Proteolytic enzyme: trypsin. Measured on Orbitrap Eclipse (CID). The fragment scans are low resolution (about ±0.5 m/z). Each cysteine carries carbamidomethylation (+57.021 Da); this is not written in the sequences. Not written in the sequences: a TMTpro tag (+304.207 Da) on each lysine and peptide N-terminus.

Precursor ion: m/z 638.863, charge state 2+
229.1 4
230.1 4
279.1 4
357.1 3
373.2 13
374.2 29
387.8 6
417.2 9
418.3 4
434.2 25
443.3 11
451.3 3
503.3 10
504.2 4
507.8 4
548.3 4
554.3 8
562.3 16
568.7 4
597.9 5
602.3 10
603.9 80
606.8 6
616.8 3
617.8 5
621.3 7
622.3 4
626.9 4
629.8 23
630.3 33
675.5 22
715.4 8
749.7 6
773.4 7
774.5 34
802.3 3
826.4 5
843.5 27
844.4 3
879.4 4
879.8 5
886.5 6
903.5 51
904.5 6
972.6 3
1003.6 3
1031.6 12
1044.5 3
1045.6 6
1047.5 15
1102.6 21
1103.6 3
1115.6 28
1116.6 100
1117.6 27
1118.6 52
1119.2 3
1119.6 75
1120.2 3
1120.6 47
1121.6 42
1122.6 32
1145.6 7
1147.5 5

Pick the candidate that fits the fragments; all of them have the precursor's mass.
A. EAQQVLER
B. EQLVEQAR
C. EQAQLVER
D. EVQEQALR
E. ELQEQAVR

Candidate B, EQLVEQAR.

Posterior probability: 99%
Annotated peaks: 374.2: y3+, 503.3: y4+, 602.3: y5+, 715.4: y6+, 843.5: y7+, 434.2: b1+, 562.3: b2+, 675.5: b3+, 774.5: b4+, 903.5: b5+, 1031.6: b6+, 1102.6: b7+, 229.1: y2-NH3+, 357.1: y3-NH3+, 826.4: y7-NH3+, 886.5: b5-NH3+, 1003.6: a6+, 630.3: p-H2O++, 504.2: y4+ iso1, 844.4: y7+ iso1, 904.5: b5+ iso1, 1103.6: b7+ iso1